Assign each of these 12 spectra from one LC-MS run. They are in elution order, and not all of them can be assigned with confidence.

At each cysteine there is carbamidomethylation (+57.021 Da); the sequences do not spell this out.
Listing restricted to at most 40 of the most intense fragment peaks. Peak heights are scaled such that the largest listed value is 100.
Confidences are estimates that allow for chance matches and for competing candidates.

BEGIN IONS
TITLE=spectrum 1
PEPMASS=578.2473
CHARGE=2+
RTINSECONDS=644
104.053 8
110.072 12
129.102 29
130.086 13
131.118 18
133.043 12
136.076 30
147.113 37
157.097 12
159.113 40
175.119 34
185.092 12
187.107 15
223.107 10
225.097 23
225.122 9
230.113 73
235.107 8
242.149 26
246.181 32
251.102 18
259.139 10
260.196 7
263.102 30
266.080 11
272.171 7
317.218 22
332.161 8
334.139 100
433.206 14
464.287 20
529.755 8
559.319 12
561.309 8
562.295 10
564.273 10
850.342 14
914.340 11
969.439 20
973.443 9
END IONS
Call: LQM[+15.9949]AEECMK
Conf.: 80%
Runners-up: LQMAEECM[+15.9949]K (10%)
Too few site-determining ions to place the modification firmly.
Peak identities for the first candidate:
147.113 → y1 +K
914.340 → y7
242.149 → b2 +LQ
129.102 → y1-H2O
130.086 → y1-NH3
850.342 → y7-CH4SO
225.122 → b2-NH3
104.053 → Imm-M
133.043 → Imm-C(cam)

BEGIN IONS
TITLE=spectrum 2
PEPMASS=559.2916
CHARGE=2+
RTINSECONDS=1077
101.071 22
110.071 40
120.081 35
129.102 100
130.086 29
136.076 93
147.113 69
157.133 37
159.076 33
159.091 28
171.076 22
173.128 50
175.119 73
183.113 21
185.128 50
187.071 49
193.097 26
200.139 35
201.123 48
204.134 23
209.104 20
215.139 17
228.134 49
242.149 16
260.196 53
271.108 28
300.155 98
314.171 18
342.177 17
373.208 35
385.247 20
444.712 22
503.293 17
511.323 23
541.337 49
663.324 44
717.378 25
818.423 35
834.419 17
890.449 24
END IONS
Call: LNNLCTLNR
Conf.: 90%
Runners-up: DALTAEEIQK (5%)
Another sequence also explains some of the peaks.
Peak identities for the first candidate:
175.119 → y1 +R
503.293 → y4 +TLN
663.324 → y5 +C
890.449 → y7 +NL
228.134 → b2 +LN
342.177 → b3 +N
200.139 → a2

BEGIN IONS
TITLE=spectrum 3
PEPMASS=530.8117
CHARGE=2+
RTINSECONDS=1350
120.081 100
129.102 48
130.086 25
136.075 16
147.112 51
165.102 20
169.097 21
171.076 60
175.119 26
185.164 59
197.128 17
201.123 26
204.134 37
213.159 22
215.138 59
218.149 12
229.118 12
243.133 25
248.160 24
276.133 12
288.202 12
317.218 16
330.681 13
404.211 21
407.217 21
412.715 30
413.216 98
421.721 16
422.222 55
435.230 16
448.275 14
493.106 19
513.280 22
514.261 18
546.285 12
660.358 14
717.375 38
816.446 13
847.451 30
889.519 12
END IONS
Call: FQQAVGVLAK
Conf.: 65%
Runners-up: LVTSLVNDAK via the M+1 peak (10%)
Another sequence also explains some of the peaks.
Peak identities for the first candidate:
147.112 → y1 +K
218.149 → y2 +A
276.133 → b2 +FQ
129.102 → y1-H2O
130.086 → y1-NH3
201.123 → y2-NH3
120.081 → Imm-F
Likely also present: ELVGPDLSTK (2+, m/z 529.79): b2 243.133, y2 248.160, y4 448.275, y6 660.358, y7 717.375, y8 816.446

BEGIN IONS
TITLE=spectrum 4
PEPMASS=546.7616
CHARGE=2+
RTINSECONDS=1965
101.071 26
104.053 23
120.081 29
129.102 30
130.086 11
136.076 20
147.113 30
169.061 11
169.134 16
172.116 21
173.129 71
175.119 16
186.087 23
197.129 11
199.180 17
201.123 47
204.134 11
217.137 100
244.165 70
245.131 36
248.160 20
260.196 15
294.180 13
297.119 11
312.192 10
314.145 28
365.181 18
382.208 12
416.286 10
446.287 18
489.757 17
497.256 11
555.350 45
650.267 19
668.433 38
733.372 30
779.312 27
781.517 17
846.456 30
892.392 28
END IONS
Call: SLLEECWR
Conf.: 99%
Peak identities:
175.119 → y1 +R
650.267 → y4 +ECW
779.312 → y5 +E
892.392 → y6 +L
201.123 → b2 +SL
173.129 → a2

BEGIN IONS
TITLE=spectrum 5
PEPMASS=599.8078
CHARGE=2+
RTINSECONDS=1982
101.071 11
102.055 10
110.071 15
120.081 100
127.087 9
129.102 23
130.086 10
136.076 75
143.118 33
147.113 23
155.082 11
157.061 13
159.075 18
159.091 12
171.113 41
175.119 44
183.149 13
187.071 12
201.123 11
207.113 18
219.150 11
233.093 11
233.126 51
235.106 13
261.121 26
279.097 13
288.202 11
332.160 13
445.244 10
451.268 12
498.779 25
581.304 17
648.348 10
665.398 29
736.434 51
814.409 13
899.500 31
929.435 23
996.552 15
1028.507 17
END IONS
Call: SDPYATIYIR
Conf.: 90%
Peak identities:
175.119 → y1 +R
288.202 → y2 +I
451.268 → y3 +Y
665.398 → y5 +TI
736.434 → y6 +A
899.500 → y7 +Y
996.552 → y8 +P
498.779 → y8(2+)
332.160 → int PYA
136.076 → Imm-Y

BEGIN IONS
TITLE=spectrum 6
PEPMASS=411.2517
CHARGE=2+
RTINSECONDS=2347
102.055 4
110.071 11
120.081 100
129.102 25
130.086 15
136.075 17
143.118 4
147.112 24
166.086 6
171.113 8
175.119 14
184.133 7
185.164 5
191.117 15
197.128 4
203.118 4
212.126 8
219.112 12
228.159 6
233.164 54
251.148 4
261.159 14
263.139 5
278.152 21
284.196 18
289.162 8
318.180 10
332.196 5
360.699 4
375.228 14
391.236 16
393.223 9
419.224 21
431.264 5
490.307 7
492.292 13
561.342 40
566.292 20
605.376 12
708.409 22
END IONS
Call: LFAVLMK
Conf.: 99%
Peak identities:
147.112 → y1 +K
278.152 → y2 +M
391.236 → y3 +L
490.307 → y4 +V
561.342 → y5 +A
708.409 → y6 +F
261.159 → b2 +LF
332.196 → b3 +A
431.264 → b4 +V
129.102 → y1-H2O
130.086 → y1-NH3
233.164 → a2
143.118 → int AV-CO
171.113 → int AV
191.117 → int FA-CO
219.112 → int FA
284.196 → int AVL
318.180 → int FAV
120.081 → Imm-F

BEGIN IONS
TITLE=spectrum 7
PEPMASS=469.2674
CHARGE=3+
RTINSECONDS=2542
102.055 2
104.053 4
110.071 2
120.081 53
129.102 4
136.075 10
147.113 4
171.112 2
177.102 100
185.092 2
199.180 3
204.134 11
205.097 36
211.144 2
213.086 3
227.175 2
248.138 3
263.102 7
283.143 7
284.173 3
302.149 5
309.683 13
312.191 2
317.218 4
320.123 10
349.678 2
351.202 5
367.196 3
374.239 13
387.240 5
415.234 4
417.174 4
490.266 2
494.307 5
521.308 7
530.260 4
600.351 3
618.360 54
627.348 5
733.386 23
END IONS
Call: TPLLIEMNPIHK
Conf.: 70%
Peak identities:
147.113 → y1 +K
284.173 → y2 +H
494.307 → y4 +PI
312.191 → b3 +TPL
129.102 → y1-H2O
171.112 → a2
102.055 → Imm-E
104.053 → Imm-M
110.071 → Imm-H

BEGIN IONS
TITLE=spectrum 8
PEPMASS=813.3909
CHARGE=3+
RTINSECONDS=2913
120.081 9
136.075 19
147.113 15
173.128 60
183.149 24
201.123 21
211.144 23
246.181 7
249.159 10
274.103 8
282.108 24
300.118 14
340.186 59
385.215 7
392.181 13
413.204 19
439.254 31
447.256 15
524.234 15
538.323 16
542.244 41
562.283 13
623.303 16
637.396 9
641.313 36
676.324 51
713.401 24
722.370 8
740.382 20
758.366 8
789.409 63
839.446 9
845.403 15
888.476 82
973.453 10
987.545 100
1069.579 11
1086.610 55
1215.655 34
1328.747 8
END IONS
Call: SLSDAYNSLEQANYHLEQEVK
Conf.: 60%
Peak identities:
147.113 → y1 +K
246.181 → y2 +V
201.123 → b2 +SL
173.128 → a2
136.075 → Imm-Y

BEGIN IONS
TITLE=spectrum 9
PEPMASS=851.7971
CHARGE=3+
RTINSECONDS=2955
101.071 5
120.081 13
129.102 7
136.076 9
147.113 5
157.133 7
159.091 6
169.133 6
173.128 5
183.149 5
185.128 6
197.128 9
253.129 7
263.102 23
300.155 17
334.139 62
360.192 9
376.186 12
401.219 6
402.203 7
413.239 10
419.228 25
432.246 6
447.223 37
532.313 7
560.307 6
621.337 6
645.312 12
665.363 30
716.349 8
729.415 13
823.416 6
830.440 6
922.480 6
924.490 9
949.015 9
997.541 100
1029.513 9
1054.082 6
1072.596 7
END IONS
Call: FDAILPPGQGAIMAVGASKPTVVADK
Conf.: 90%
Peak identities:
147.113 → y1 +K
432.246 → y4 +VAD
729.415 → y7 +PTV
1072.596 → y11
949.015 → y20(2+)
997.541 → y21(2+) +P
1054.082 → y22(2+) +L
263.102 → b2 +FD
334.139 → b3 +A
447.223 → b4 +I
560.307 → b5 +L
129.102 → y1-H2O
419.228 → a4
532.313 → a5
157.133 → int AI-CO
185.128 → int AI
300.155 → int DAI
413.239 → int DAIL
101.071 → Imm-Q
120.081 → Imm-F

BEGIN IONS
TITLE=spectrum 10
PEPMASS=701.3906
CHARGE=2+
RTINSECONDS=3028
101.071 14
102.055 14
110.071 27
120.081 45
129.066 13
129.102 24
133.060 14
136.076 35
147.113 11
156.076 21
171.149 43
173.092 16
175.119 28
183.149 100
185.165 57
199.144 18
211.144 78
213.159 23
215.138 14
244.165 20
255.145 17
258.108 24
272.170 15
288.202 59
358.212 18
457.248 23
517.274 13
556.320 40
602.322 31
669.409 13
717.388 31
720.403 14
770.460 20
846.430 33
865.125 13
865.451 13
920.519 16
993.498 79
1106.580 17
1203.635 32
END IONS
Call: VVPLFETVNDLR
Conf.: 99%
Peak identities:
175.119 → y1 +R
288.202 → y2 +L
517.274 → y4 +ND
717.388 → y6 +TV
846.430 → y7 +E
993.498 → y8 +F
1106.580 → y9 +L
1203.635 → y10 +P
602.322 → y10(2+)
199.144 → b2 +VV
171.149 → a2
358.212 → int PLF
102.055 → Imm-E
120.081 → Imm-F

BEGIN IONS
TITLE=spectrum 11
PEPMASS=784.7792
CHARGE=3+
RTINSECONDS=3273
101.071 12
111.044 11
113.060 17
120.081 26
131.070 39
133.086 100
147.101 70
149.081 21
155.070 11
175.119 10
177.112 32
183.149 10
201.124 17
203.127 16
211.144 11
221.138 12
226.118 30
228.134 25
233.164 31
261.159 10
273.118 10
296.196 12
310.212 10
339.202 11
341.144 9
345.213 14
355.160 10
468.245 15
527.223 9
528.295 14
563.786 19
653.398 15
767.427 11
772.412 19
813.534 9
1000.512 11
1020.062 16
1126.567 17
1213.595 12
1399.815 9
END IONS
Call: ISIPENWIGVSTELGGIIKPTK
Conf.: 60%
Peak identities:
345.213 → y3 +PTK
1399.815 → y14
1020.062 → y19(2+)
201.124 → b2 +IS
296.196 → b3-H2O

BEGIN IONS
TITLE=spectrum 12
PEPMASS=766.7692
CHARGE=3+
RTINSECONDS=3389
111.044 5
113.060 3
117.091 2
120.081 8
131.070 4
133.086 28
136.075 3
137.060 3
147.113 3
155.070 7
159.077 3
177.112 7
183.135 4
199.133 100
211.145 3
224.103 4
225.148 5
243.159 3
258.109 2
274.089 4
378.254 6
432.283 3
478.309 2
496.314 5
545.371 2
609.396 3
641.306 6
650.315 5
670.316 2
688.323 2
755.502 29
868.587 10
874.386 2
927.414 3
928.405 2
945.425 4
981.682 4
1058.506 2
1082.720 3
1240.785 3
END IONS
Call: TGSGNTGIGEALGTTLLPLLTAIK
Conf.: 99%
Peak identities:
147.113 → y1 +K
432.283 → y4 +TAI
545.371 → y5 +L
755.502 → y7 +PL
378.254 → y7(2+)
868.587 → y8 +L
981.682 → y9 +L
1082.720 → y10 +T
1240.785 → y12 +GT
159.077 → b2 +TG
688.323 → b8
874.386 → b10 +GE
945.425 → b11 +A
1058.506 → b12 +L
670.316 → b8-H2O
927.414 → b11-H2O
928.405 → b11-NH3
258.109 → int GEA
496.314 → int PLLTA
609.396 → int PLLTAI

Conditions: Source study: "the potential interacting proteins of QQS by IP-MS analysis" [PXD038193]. Source organism: Arabidopsis thaliana. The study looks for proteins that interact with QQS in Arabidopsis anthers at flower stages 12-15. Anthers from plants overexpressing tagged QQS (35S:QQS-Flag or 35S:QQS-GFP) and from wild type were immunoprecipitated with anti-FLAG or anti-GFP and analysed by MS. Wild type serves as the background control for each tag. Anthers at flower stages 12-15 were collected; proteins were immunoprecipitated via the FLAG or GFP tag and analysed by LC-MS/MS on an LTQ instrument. The sample: material: anthers; time: flower stage 12-15; genotype: wild type; extract: anti-FLAG immunoprecipitation. Digestion protease: trypsin. Recorded with HCD fragmentation (instrument: LTQ).